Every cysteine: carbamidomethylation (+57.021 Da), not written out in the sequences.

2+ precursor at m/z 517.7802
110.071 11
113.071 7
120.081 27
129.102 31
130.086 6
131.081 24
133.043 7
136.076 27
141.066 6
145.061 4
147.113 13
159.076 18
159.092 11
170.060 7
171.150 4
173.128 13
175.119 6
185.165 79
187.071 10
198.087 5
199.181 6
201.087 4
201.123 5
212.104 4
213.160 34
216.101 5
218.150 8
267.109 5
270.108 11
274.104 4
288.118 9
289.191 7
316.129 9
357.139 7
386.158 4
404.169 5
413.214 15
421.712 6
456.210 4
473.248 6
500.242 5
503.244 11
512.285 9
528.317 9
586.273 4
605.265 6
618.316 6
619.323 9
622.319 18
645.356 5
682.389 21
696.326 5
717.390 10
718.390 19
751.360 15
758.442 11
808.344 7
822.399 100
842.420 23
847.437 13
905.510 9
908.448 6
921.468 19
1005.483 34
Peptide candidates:
#1 IVAEGFEAAK (firm)
Mods: none; Elemental formula: C47H75N11O15; Calculated mass: 1033.5444 Da; Matched intensity: 42%; Bonds covered: 6 of 9; Neutral mass: 1033.546 Da; Order not shown by the fragments: G5-A8
Matched peaks:
110.071 11 ?
113.071 7 ?
120.081 27 immonium F
129.102 31 y1-H2O
130.086 6 y1-NH3
131.081 24 ?
133.043 7 ?
136.076 27 ?
141.066 6 ?
145.061 4 ?
147.113 13 y1
159.076 18 ?
159.092 11 ?
170.060 7 ?
171.150 4 ?
173.128 13 ?
175.119 6 ?
185.165 79 a2
187.071 10 ?
198.087 5 ?
199.181 6 ?
201.087 4 ?
201.123 5 y2-NH3
212.104 4 ?
213.160 34 b2
216.101 5 ?
218.150 8 y2
267.109 5 ?
270.108 11 ?
274.104 4 ?
288.118 9 ?
289.191 7 ?
316.129 9 ?
357.139 7 ?
386.158 4 ?
404.169 5 ?
413.214 15 ?
421.712 6 ?
456.210 4 ?
473.248 6 ?
500.242 5 ?
503.244 11 ?
512.285 9 ?
528.317 9 ?
586.273 4 ?
605.265 6 ?
618.316 6 ?
619.323 9 ?
622.319 18 y6
645.356 5 ?
682.389 21 ?
696.326 5 ?
717.390 10 ?
718.390 19 ?
751.360 15 y7
758.442 11 ?
808.344 7 ?
822.399 100 y8
842.420 23 ?
847.437 13 ?
905.510 9 ?
908.448 6 ?
921.468 19 y9
1005.483 34 ?

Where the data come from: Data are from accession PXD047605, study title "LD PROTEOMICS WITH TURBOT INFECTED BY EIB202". Species: Scophthalmus maximus. Conditions of this sample: material: liver lipid droplets; time: 48 hours post-injection; treatment: PBS injection (control). Protease used: trypsin. The spectra come from Q Exactive HF, and fragmentation was by HCD.